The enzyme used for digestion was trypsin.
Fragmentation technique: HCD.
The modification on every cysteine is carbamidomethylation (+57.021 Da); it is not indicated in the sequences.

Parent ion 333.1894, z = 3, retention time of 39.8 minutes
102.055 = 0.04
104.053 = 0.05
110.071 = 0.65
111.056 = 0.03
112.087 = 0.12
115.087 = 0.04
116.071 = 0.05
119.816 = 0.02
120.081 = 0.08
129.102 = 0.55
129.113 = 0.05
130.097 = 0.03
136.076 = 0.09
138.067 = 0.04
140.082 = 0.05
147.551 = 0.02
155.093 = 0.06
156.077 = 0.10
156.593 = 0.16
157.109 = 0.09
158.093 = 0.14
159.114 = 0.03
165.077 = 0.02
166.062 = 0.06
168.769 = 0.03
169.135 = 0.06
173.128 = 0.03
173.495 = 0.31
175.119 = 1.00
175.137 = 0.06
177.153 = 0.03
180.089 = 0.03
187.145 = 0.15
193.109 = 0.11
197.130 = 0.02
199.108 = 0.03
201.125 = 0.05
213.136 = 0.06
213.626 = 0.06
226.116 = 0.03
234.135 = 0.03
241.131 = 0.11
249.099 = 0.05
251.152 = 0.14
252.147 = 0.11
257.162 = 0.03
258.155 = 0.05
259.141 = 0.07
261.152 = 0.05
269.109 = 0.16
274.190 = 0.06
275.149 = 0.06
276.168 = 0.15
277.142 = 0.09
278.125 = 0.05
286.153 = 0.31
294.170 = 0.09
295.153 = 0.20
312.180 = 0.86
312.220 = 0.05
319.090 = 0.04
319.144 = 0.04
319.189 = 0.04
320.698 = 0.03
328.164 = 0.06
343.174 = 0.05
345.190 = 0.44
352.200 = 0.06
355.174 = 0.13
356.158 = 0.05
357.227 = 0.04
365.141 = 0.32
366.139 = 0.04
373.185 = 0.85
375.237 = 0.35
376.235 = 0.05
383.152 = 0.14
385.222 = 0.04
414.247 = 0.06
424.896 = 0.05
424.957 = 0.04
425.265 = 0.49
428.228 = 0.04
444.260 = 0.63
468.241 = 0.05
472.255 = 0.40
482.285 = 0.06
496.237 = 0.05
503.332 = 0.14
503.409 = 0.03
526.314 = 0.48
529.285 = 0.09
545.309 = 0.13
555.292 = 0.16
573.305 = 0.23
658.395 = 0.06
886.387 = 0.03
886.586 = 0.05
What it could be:
#1 RESVTIHR [99%]
Modifications: none; Chemical formula: C41H72N16O13; Calculated monoisotopic mass: 996.5465 Da; Matched intensity: 61%; Backbone bonds with an ion: 6 of 7; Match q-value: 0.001; Peptide ends: one end was not made by the enzyme; Residues the ladder does not order: R1-E2
Peaks accounted for:
- y1, 175.119
- y2, 312.180
- y2^2+, 156.593
- y3, 425.265
- y3^2+, 213.136
- y4, 526.314
- b2, 286.153
- b3, 373.185
- b4, 472.255
- b5, 573.305
- y1-H2O, 157.109
- y1-NH3, 158.093
- y2-H2O, 294.170
- y2-NH3, 295.153
- b3-H2O, 355.174
- b3-NH3, 356.158
- b5-H2O, 555.292
- a1, 129.113
- a2, 258.155
- a3, 345.190
- a4, 444.260
- a5, 545.309
- int VT-CO, 173.128
- int VT, 201.125
- int IH, 251.152
- int TIH, 352.200
- E immonium, 102.055
- H immonium, 110.071
- R-NH3 immonium, 112.087